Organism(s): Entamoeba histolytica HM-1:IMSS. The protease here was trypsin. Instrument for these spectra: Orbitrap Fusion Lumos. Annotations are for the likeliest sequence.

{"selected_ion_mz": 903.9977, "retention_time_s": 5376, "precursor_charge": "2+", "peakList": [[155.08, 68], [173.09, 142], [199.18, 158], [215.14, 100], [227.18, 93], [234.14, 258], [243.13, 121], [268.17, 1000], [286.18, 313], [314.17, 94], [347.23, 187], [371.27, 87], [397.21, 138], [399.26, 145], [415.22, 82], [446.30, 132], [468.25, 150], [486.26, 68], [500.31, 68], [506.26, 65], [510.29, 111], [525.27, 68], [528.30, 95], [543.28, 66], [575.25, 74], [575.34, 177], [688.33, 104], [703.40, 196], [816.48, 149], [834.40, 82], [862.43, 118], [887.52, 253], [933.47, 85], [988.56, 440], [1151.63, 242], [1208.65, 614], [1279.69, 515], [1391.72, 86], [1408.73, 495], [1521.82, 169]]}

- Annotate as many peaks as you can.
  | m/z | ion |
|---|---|
| 268.17 | b(3)-H2O |
| 1208.65 | y(11) |
| 1279.69 | y(12) |
| 1408.73 | y(13) |
| 988.56 | y(9) |
| 286.18 | b(3) |
| 234.14 | y(2) |
| 887.52 | y(8) |
| 1151.63 | y(10) |
| 703.40 | y(6) |
| 347.23 | y(3) |
| 575.34 | y(5) |
| 1521.82 | y(14) |
| 199.18 | II-CO internal |
| 816.48 | y(7) |
| 399.26 | b(4) |
| 173.09 | b(2) |
| 446.30 | y(4) |
| 243.13 | IE internal |
| 510.29 | b(5)-H2O |
| 215.14 | TI internal |
| 528.30 | b(5) |
| 314.17 | IEA internal |
| 227.18 | II internal |
| 371.27 | a(4) |
| 1391.72 | y(13)-NH3 |
| 500.31 | a(5) |
| 155.08 | b(2)-H2O |

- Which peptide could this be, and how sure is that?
  1. ATIIEAGYTALQEVISK - very strong, 99%

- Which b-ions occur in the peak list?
  b2, b3, b4 and b5.

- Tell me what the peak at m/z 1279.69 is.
  m/z 1279.69 is labelled y(12), which refers to the last 12 residues (AGYTALQEVISK), charge 1+.

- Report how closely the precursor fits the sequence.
  Theoretical m/z 903.9960; mass error +1.9 ppm.